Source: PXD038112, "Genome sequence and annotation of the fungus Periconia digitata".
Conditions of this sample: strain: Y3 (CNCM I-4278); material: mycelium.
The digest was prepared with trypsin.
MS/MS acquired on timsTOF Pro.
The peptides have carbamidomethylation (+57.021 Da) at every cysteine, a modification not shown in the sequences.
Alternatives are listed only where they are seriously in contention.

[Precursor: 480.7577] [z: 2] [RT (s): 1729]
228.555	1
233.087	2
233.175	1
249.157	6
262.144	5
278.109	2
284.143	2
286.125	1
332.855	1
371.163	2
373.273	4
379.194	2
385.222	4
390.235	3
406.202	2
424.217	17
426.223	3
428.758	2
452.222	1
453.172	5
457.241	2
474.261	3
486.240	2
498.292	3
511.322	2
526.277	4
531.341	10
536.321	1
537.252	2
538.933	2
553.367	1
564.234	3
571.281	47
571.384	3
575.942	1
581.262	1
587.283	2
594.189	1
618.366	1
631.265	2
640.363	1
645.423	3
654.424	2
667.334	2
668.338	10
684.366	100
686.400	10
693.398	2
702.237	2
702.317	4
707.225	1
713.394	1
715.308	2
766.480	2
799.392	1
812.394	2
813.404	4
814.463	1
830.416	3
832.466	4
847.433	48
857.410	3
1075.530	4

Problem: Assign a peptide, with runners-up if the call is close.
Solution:
#1 LYLFYNK	good

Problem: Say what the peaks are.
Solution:
| m/z | ion |
|---|---|
| 249.157 | a2+ |
| 278.109 | int. YN |
| 390.235 | b3+ |
| 406.202 | y3-H2O+ |
| 424.217 | y3+ |
| 571.281 | y4+ |
| 587.283 | int. YLFY |
| 667.334 | y5-NH3+ |
| 684.366 | y5+ |
| 830.416 | y6-NH3+ |
| 847.433 | y6+ |

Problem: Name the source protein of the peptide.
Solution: Uncharacterized protein (PDIGIT_LOCUS8828, A0A9W4UK71), residues 71 to 77.

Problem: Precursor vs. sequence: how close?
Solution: The deviation from the calculated m/z of 480.7631 is -11.2 ppm.

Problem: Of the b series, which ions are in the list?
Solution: b3.

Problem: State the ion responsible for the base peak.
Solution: The annotation at m/z 684.366 is y5+, which stands for the last 5 residues (LFYNK), charge 1+.